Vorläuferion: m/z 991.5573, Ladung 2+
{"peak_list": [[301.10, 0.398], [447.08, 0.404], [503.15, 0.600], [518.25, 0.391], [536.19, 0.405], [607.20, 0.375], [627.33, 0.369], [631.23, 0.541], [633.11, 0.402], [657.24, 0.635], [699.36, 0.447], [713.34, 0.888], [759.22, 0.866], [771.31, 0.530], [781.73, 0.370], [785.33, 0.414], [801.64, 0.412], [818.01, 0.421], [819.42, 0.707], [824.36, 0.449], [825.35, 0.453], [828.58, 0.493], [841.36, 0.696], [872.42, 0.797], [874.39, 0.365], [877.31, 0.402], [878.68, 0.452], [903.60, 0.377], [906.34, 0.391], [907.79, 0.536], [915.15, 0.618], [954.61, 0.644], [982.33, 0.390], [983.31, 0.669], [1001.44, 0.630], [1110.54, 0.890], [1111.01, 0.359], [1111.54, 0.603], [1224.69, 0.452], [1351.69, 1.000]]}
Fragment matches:
* 503.15 = y5
* 713.34 = y7 +PI
* 841.36 = y8 +Q
* 954.61 = y9 +L
* 1110.54 = y11 +GV
* 1351.69 = y14 +GAL
* 906.34 = y18^2+
* 631.23 = b6
* 759.22 = b8 +GA
* 872.42 = b9 +L
* 982.33 = parent-18^2+
Candidates, best first: {"IGPEYAGALGVLQPIADGLK": "45%", "IGPEYAGALGVLQPLADGLK": "45%"}
Observed mass: 1981.100 Da

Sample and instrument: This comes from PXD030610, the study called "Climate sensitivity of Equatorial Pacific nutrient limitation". Recorded for this sample: organism: marine plankton community; material: filtered near-surface seawater particles. The protein sample was treated with trypsin for digestion. The data come from Orbitrap Fusion. Low-resolution MS/MS; allow 0.5 m/z on fragment masses.